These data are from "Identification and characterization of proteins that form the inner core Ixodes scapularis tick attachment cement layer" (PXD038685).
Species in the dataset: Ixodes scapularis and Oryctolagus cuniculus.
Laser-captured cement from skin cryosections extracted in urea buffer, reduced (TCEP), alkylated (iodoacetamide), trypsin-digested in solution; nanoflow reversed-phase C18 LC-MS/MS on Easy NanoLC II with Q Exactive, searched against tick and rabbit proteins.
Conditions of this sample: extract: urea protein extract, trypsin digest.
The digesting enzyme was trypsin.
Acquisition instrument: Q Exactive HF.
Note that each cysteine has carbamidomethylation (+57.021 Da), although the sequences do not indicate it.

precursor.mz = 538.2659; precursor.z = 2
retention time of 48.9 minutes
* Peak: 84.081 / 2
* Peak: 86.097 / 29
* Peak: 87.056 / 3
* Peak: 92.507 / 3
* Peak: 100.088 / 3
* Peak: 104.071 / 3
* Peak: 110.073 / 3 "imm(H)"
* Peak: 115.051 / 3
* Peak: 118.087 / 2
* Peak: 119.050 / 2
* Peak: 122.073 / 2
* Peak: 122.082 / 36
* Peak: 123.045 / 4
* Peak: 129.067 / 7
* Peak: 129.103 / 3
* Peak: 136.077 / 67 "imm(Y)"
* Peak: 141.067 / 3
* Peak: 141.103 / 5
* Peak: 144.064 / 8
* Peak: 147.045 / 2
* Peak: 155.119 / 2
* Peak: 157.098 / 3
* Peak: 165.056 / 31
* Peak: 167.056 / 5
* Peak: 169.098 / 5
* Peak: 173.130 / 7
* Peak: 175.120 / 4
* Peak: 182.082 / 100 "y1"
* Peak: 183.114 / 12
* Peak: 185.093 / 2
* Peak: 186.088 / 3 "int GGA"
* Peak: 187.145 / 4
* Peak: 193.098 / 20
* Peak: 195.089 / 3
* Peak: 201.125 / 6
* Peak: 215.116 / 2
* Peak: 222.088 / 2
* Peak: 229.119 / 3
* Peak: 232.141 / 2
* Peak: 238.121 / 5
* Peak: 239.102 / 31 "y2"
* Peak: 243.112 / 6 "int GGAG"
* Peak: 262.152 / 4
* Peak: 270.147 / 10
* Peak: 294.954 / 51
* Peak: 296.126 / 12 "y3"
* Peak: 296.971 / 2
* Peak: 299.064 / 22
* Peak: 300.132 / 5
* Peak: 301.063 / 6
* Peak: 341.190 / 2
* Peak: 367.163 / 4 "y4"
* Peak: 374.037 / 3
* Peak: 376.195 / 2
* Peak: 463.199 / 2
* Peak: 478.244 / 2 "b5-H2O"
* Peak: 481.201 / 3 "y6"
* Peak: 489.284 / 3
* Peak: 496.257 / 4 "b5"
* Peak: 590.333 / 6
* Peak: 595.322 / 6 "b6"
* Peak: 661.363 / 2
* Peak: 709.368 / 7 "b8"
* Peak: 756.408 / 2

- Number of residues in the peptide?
  It contains 12 residues.

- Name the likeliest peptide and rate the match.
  {"THGTVVGGAGGY": 0.99}

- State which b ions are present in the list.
  b5, b6 and b8.

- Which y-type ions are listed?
  y1, y2, y3, y4 and y6.